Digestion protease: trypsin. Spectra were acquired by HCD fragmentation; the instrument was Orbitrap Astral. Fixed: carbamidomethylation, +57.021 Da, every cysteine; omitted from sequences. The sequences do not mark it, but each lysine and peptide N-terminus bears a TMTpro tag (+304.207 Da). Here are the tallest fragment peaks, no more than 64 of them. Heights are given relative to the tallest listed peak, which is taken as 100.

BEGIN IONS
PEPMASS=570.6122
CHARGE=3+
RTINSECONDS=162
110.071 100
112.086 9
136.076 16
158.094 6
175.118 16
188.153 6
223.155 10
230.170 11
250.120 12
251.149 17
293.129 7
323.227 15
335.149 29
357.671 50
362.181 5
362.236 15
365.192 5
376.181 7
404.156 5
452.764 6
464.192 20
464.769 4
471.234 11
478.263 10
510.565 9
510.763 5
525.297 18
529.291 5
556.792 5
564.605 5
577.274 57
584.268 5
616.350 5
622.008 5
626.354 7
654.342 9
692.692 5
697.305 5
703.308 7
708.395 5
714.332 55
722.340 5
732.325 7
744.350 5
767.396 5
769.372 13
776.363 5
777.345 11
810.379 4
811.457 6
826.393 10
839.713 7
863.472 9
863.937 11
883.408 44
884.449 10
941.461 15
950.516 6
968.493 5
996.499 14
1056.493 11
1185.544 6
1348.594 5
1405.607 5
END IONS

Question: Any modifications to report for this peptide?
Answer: No modification to report.

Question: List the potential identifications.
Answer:
  GYEDGGIHLECR | firm, 99%

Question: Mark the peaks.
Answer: 110.071 immonium H; 112.086 immonium R-NH3; 136.076 immonium Y; 158.094 y1-NH3; 175.118 y1; 223.155 int(IH-CO); 251.149 int(IH); 335.149 y2; 357.671 y5++; 362.236 b1; 365.192 int(GGIH); 464.192 y3; 471.234 y8++; 525.297 b2; 564.605 precursor-H2O+++; 577.274 y4; 584.268 y10-H2O++; 626.354 a3; 654.342 b3; 697.305 y5-NH3; 714.332 y5; 769.372 b4; 810.379 y6-NH3; 826.393 b5; 883.408 b6; 884.449 y7; 941.461 y8; 996.499 b7; 1056.493 y9; 1185.544 y10; 1348.594 y11

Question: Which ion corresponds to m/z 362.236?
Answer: The signal at m/z 362.236 is annotated b1: the first residue (G), charge 1+.